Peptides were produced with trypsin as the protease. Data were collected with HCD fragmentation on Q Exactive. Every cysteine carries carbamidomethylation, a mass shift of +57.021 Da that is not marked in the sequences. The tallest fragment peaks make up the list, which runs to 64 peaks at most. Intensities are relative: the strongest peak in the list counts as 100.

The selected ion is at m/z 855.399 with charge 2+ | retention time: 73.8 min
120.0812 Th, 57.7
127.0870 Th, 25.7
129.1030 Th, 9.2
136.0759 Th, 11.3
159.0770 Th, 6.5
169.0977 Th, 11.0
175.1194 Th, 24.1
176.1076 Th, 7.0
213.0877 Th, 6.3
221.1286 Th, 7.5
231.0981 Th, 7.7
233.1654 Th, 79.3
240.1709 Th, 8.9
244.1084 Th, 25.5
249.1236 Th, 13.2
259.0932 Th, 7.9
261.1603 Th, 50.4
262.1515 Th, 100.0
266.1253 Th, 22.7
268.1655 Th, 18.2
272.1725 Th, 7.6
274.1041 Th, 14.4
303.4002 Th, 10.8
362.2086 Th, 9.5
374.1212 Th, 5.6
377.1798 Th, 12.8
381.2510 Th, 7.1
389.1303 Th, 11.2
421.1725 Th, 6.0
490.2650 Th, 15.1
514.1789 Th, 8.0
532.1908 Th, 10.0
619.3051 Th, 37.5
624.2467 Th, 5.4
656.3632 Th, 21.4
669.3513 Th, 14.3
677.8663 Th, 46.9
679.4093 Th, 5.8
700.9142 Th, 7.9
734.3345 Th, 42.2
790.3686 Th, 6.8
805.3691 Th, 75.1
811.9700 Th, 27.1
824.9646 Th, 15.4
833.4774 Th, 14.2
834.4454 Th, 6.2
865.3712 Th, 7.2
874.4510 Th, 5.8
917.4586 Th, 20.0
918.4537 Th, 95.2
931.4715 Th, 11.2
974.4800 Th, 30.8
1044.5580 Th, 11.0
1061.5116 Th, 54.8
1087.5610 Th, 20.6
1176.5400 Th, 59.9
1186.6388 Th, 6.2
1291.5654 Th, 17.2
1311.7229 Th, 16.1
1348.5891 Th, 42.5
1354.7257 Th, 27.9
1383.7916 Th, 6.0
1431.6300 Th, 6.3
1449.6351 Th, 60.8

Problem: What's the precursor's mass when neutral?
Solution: 1708.783 Da, the result of (m/z minus 1.00728) times 2.

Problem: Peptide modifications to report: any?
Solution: Yes. The peptide carries the following: methylation on E7.

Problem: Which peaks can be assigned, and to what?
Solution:
175.1194,y1
262.1515,y2
377.1798,y3
490.2650,y4
619.3051,y5
734.3345,y6
805.3691,y7
918.4537,y8
1061.5116,y9
1176.5400,y10
1291.5654,y11
1348.5891,y12
1449.6351,y13
261.1603,b2
362.2086,b3
1431.6300,y13-H2O
233.1654,a2
159.0770,internal TG
221.1286,internal FT-CO
231.0981,internal DE(+14.02)-CO
249.1236,internal FT
259.0932,internal DE(+14.02)
274.1041,internal TGD
374.1212,internal DDE(+14.02)
389.1303,internal TGDD
421.1725,internal FTGD
120.0812,Imm-F

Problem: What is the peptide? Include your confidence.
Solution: IFTGDDE(+14.02)LADELDSR
Chance of being right: 90%
Alternative assignments: -

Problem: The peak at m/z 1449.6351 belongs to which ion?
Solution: The m/z 1449.6351 peak is y13, meaning the last 13 residues (TGDDELADELDSR), charge 1+.

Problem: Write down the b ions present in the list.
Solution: b2 and b3.